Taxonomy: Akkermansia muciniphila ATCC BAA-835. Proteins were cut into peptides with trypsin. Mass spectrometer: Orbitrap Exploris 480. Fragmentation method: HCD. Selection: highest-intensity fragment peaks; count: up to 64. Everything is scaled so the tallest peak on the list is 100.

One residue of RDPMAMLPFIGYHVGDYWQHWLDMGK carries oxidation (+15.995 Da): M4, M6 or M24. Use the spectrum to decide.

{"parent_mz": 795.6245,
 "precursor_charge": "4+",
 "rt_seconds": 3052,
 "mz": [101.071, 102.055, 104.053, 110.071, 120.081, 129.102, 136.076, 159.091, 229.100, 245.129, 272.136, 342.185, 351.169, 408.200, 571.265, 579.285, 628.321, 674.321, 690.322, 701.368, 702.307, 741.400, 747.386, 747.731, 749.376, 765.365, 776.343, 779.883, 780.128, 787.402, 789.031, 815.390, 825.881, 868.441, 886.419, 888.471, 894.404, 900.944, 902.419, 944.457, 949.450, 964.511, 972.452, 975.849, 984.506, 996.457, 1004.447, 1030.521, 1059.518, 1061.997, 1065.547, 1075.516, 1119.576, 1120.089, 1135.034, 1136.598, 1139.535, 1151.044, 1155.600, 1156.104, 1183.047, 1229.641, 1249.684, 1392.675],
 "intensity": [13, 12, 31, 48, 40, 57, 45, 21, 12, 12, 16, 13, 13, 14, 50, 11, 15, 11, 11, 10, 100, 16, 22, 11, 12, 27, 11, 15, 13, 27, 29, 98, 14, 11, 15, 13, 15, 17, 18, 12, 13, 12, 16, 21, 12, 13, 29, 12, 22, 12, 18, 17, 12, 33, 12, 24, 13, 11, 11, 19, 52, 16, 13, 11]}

Checked against b(6) at 702.307, b(7) at 815.390 and y(19)++ at 1183.047: M24 fits, no fit for M6. With the modification on M24 there is a fit to b(6) at 702.307, b(7) at 815.390 and y(19)++ at 1183.047; with it on M4 there is not. The peptide is RDPMAMLPFIGYHVGDYWQHWLDM[Oxidation]GK; the site is M24.

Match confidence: near certain
Peak annotations: 101.071 = imm. Q, 104.053 = imm. M, 110.071 = imm. H, 120.081 = imm. F, 129.102 = y(1)-H2O, 136.076 = imm. Y, 159.091 = imm. W, 229.100 = int(PM), 245.129 = int(PF), 272.136 = b(2), 342.185 = int(MLP), 351.169 = y(3), 408.200 = b(7)++, 571.265 = b(5), 579.285 = y(5), 690.322 = y(10)++, 702.307 = b(6), 765.365 = y(6), 776.343 = y(12)++, 787.402 = a(7), 789.031 = y(19)+++, 815.390 = b(7), 825.881 = y(13)++, 894.404 = y(14)++, 900.944 = b(16)++, 902.419 = y(7), 972.452 = y(16)-CH4SO++, 1004.447 = y(16)++, 1059.518 = b(9), 1075.516 = b(18)++, 1139.535 = b(19)++, 1151.044 = y(19)-CH4SO++, 1183.047 = y(19)++, 1229.641 = b(11), 1392.675 = b(12)
Looks chimeric with: GLM[Oxidation]AKPSGEIIERPITANFREGLSVLEYFISTHGAR [z=5] - 628.321 = y(6), 701.368 = b(7), 741.400 = y(7), 888.471 = y(8)